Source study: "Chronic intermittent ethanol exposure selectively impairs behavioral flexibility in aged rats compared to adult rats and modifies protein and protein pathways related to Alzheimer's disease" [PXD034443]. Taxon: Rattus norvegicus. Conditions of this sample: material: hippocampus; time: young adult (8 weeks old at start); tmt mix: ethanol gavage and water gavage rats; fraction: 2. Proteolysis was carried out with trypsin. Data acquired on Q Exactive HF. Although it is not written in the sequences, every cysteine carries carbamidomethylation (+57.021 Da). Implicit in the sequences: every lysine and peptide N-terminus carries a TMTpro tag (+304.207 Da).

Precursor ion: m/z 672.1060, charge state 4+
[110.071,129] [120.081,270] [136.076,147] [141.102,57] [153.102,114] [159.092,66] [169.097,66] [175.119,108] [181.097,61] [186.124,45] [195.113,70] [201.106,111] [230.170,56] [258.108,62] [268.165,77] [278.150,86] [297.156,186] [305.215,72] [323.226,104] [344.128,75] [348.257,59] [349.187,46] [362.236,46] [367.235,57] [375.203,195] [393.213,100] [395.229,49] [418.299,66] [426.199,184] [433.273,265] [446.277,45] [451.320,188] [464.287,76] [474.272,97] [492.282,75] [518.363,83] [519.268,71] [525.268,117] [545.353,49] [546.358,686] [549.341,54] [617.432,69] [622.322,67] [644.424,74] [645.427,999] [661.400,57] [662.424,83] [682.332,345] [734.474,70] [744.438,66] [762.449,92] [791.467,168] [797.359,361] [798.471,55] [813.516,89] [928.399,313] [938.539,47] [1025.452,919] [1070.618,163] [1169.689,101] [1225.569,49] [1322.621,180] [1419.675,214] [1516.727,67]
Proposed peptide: GAIVPAQEVPPPTVPMDYSWAR
Conf.: 99%
Calculated monoisotopic mass: 2684.3957 Da
Explained intensity: 72%
Protein match: ATP-citrate synthase (Acly, P16638)
Order taken from the database: P5-A6, Q7-E8, T13-V14, S19-A21
Fragment assignments: {"Imm-Y": 136.08, "internal PA-CO": 141.10, "Imm-W": 159.09, "internal PA": 169.10, "y1": 175.12, "internal PP": 195.11, "internal QE": 258.11, "internal VPA": 268.17, "internal PAQ": 297.16, "tag ion": 305.22, "internal PMD": 344.13, "b1": 362.24, "internal PPPT": 393.21, "internal PPTV": 395.23, "internal PAQE": 426.20, "b2": 433.27, "internal PPPTV": 492.28, "a3": 518.36, "y4": 519.27, "internal PAQEV": 525.27, "b3": 546.36, "a4": 617.43, "internal PAQEVP": 622.32, "b4": 645.43, "y5": 682.33, "y6": 797.36, "b6": 813.52, "y7": 928.40, "y8": 1025.45, "b8": 1070.62, "b9": 1169.69, "y10": 1225.57, "y11": 1322.62, "y12": 1419.68, "y13": 1516.73}